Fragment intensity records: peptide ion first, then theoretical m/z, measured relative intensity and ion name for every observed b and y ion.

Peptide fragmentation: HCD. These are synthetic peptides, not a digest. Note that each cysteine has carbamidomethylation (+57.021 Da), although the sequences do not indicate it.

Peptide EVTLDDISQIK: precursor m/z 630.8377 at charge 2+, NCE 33
147.113	100	y1
229.118	36	b2
260.197	26	y2
330.166	41	b3
475.287	5	y4
558.277	27	b5
673.304	11	b6
786.388	8	b7
873.420	6	b8

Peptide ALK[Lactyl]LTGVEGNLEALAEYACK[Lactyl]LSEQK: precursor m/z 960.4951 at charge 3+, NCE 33
147.113	12	y1
185.128	89	b2
275.171	26	y2
378.237	4	b7^2
385.245	5	b3
404.214	21	y3
604.330	12	y5
755.466	100	b7
756.374	4	y12^2
804.446	38	y6
856.414	5	y14^2
884.509	13	b8

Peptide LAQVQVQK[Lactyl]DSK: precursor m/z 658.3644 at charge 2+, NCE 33
147.113	21	y1
185.128	42	b2
234.145	35	y2
313.187	100	b3
349.172	26	y3
412.255	53	b4
452.740	2	y7^2
502.275	2	y8^2
540.314	5	b5
549.288	56	y4
566.304	2	y9^2
601.822	2	y10^2
639.382	2	b6
677.346	53	y5
776.415	85	y6
904.473	92	y7
1003.542	97	y8
1131.600	16	y9
1202.638	14	y10

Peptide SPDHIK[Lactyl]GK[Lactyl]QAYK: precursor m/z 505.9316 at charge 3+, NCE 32
147.113	85	y1
185.092	27	b2
219.093	7	b4^2
255.140	9	y4^2
275.635	1	b5^2
300.119	1	b3
310.176	37	y2
355.198	3	y5^2
375.693	18	b6^2
381.213	35	y3
383.708	3	y6^2
404.203	9	b7^2
437.178	31	b4
483.766	25	y7^2
504.261	12	b8^2
509.272	22	y4
540.308	9	y8^2
550.262	30	b5
568.291	27	b9^2
608.838	12	y9^2
666.351	36	y10^2
709.388	19	y5
714.878	64	y11^2
750.378	25	b6
766.409	100	y6
807.400	13	b7
966.525	40	y7
1007.516	8	b8
1079.609	15	y8
1135.574	3	b9
1206.611	1	b10

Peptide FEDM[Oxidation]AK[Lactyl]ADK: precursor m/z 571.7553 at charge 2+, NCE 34
147.113	76	y1
262.140	24	y2
277.118	42	b2
333.177	45	y3
376.186	3	y6^2
392.145	16	b3
533.293	36	y4
539.181	4	b4
604.330	49	y5
751.365	28	y6
866.392	100	y7
881.371	22	b7
995.435	43	y8

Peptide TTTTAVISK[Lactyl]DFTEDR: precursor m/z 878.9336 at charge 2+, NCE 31
175.119	71	y1
203.103	29	b2
290.146	11	y2
405.198	10	b4
419.188	10	y3
476.235	14	b5
488.271	1	b9^2
520.236	20	y4
535.243	3	y8^2
575.304	14	b6
591.786	2	y9^2
619.319	1	b11^2
667.305	39	y5
688.388	4	b7
727.362	4	y12^2
775.420	1	b8
782.332	36	y6
828.410	1	y14^2
975.536	1	b9
982.448	22	y7
1069.480	91	y8
1182.564	100	y9
1237.631	1	b11
1281.632	68	y10
1352.669	26	y11
1453.717	10	y12
1554.765	2	y13

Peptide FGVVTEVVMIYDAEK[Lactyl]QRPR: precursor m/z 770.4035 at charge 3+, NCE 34
175.119	7	y1
205.097	30	b2
272.172	9	y2
304.166	27	b3
378.727	3	y5^2
403.234	2	b4
428.273	1	y3
478.767	29	y7^2
504.282	1	b5
536.281	1	y8^2
617.812	3	y9^2
633.324	1	b6
674.354	8	y10^2
739.875	15	y11^2
756.448	4	y5
789.409	24	y12^2
838.943	29	y13^2
885.490	2	y6
903.464	30	y14^2
953.988	100	y15^2
956.527	13	y7
1003.522	60	y16^2
1019.519	6	b17^2
1053.057	6	y17^2
1071.554	3	y8
1081.567	16	y18^2
1234.617	6	y9
1347.702	4	y10
1478.742	3	y11
1577.810	2	y12

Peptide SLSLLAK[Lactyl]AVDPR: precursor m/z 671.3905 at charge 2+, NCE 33
175.119	18	y1
201.123	19	b2
272.172	100	y2
288.155	11	b3
387.199	3	y3
401.239	3	b4
486.267	2	y4
557.304	6	y5
757.420	10	y6
828.457	19	y7
941.541	10	y8
1054.625	4	y9
1141.658	7	y10